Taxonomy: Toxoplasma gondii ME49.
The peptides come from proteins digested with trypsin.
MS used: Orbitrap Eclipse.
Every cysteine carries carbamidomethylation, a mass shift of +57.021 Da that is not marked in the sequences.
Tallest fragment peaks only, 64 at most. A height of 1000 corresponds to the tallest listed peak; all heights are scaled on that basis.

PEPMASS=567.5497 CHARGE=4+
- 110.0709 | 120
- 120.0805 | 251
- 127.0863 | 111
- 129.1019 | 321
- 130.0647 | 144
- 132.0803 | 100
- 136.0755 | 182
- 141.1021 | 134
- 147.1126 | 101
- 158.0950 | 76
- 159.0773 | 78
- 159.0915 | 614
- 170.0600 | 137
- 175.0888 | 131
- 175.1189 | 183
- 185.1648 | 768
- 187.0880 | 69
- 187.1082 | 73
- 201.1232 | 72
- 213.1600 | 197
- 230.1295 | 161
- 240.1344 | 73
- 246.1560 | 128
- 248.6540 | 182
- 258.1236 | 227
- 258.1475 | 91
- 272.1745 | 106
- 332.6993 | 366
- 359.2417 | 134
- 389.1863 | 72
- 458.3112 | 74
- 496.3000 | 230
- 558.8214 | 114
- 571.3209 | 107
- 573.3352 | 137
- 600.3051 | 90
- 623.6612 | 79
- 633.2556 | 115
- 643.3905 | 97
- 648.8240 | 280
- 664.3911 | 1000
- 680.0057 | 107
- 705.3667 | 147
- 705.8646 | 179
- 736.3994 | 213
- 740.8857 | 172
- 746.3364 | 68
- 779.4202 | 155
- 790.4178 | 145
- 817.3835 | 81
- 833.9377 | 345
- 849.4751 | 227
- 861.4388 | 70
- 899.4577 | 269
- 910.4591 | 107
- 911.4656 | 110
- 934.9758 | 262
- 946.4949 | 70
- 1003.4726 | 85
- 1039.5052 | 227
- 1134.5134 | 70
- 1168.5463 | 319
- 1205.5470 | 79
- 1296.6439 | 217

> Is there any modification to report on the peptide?
The answer is no.

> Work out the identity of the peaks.
mz,ion
175.1189,y1 +R
246.1560,y2 +A
359.2417,y3 +I
496.3000,y4 +H
248.6540,y4^2
664.3911,y6 +PA
332.6993,y6^2
779.4202,y7 +D
910.4591,y8 +M
1039.5052,y9 +E
1168.5463,y10 +E
1296.6439,y11 +K
648.8240,y11^2
705.3667,y12^2 +I
740.8857,y13^2 +A
790.4178,y14^2 +V
833.9377,y15^2 +S
899.4577,y16^2 +M
934.9758,y17^2 +A
213.1600,b2 +VL
158.0950,y1-NH3
185.1648,a2
187.1082,int SV
230.1295,int WA-CO
240.1344,int KE-H2O
258.1236,int WA
258.1475,int KE
389.1863,int AMSV
110.0709,imm(H)
159.0915,imm(W)
705.8646,y12^2 13C
911.4656,y8 13C

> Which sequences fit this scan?
VLWAMSVAIKEEMDPAHIAR
Chance of being right: 0.99
Close rivals: none close

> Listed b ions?
b2.

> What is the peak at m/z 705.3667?
Ion y12^2 is the peak at m/z 705.3667: the last 12 residues (IKEEMDPAHIAR), charge 2+.

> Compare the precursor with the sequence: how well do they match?
Error in ppm: +4.2 (calculated m/z 567.5473).

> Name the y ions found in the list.
y1, y2, y3, y4, y6, y7, y8, y9, y10, y11, y12, y13, y14, y15, y16 and y17.